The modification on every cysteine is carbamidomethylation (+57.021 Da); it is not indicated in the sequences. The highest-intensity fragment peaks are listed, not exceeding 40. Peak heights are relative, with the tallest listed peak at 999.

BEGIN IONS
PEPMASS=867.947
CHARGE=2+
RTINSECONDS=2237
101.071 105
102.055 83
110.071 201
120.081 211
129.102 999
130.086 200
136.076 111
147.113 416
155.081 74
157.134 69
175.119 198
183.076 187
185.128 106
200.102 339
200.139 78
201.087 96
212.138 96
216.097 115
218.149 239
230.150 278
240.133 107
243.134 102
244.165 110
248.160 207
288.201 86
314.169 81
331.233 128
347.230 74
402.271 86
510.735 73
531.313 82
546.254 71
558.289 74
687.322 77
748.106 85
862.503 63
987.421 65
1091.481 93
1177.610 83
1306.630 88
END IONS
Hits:
* AQTKEQ(deam)ADFAIEALAK 0.50
* AQTKEQ(deam)ADFALEALAK 0.50
Peak annotations (first sequence): 101.071 is Imm-Q | 102.055 is Imm-E | 120.081 is Imm-F | 129.102 is y(1)-H2O | 130.086 is y(1)-NH3 | 147.113 is y(1) | 157.134 is int(AI-CO) | 183.076 is b(2)-NH3 | 185.128 is int(AI) | 200.102 is b(2) | 200.139 is y(2)-H2O | 201.087 is int(Q(deam)A) | 212.138 is int(TK-H2O) | 218.149 is y(2) | 230.150 is int(TK) | 243.134 is int(IE) | 314.169 is int(AIE) | 331.233 is y(3) | 402.271 is y(4) | 510.735 is b(9)(2+) | 531.313 is y(5) | 546.254 is b(10)(2+) | 558.289 is b(5) | 687.322 is b(6) | 862.503 is y(8) | 1177.610 is y(11)

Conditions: Organism(s): Mus musculus. The peptides result from digestion with trypsin. Mass spectrometer Q Exactive HF, fragmentation HCD.